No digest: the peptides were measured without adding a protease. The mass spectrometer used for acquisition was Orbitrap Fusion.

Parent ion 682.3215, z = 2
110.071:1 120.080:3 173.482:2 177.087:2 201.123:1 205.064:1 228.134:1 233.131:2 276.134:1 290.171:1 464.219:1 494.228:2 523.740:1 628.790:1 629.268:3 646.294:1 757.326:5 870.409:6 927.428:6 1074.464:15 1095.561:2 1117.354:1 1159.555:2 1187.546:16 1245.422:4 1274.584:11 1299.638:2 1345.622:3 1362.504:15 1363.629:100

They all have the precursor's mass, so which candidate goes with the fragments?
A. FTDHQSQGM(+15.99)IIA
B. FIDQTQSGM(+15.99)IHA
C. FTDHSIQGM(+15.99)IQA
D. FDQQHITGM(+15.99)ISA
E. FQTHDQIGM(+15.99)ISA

E
b and y ions with a match: 2 for A, 1 for B, 1 for C, 9 for D and 12 for E.

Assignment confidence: almost certain, 99%
Fragment ions: 177.087 -> y2; 290.171 -> y3; 494.228 -> y5; 276.134 -> b2; 629.268 -> b5; 757.326 -> b6; 870.409 -> b7; 927.428 -> b8; 464.219 -> b8^2; 1074.464 -> b9; 1187.546 -> b10; 1274.584 -> b11; 628.790 -> b11-18^2; 1159.555 -> a10; 1363.629 -> parent; 110.071 -> imm H; 120.080 -> imm F